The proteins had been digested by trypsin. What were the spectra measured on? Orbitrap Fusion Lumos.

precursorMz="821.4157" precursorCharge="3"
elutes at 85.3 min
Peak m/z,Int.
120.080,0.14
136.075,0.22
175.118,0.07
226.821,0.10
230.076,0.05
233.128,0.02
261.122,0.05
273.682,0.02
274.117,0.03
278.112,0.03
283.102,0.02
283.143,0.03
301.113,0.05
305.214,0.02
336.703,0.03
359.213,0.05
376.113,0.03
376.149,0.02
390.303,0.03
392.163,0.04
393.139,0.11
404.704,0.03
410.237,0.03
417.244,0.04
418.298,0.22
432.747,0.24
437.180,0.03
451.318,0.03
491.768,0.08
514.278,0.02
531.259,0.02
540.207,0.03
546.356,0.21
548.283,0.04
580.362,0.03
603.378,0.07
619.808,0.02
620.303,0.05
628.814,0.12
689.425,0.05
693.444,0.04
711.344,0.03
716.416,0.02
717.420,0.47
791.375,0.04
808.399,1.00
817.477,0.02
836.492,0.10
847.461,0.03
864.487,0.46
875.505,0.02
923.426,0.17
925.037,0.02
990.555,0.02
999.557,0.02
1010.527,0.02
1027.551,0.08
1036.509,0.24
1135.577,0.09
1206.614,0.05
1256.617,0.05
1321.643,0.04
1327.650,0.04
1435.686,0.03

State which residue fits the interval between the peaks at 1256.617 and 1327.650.
Delta = 71.033; match: alanine (A) (residue mass 71.037).

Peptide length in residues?
The peptide has 18 residues.

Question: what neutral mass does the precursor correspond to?
2461.225 Da, where the mass equals 3 times (m/z − 1.00728).

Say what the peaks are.
- 120.080: imm F
- 136.075: imm Y
- 175.118: y_1
- 230.076: internal ND
- 233.128: internal PY-CO
- 261.122: internal PY
- 278.112: internal YN
- 301.113: internal NDA
- 305.214: intact tag
- 376.149: internal DPY
- 390.303: a_1
- 392.163: internal PYM
- 393.139: internal YND
- 404.704: y_6 2+
- 417.244: y_3
- 418.298: b_1
- 531.259: y_4-NH3
- 540.207: internal FYND
- 546.356: b_2
- 548.283: y_4
- 603.378: b_3
- 689.425: a_4
- 711.344: y_5
- 717.420: b_4
- 791.375: y_6-NH3
- 808.399: y_6
- 836.492: a_5
- 847.461: b_5-NH3
- 864.487: b_5
- 923.426: y_7
- 999.557: a_6
- 1010.527: b_6-NH3
- 1027.551: b_6
- 1036.509: y_8
- 1135.577: y_9
- 1206.614: y_10
- 1256.617: b_8
- 1321.643: y_11
- 1327.650: b_9
- 1435.686: y_12

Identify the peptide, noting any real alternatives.
  [TMTpro]-LQGNFYNDAVIDPYMLER, 0.99

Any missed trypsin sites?
No, none.

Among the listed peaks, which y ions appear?
y1, y3, y4, y5, y6, y7, y8, y9, y10, y11 and y12.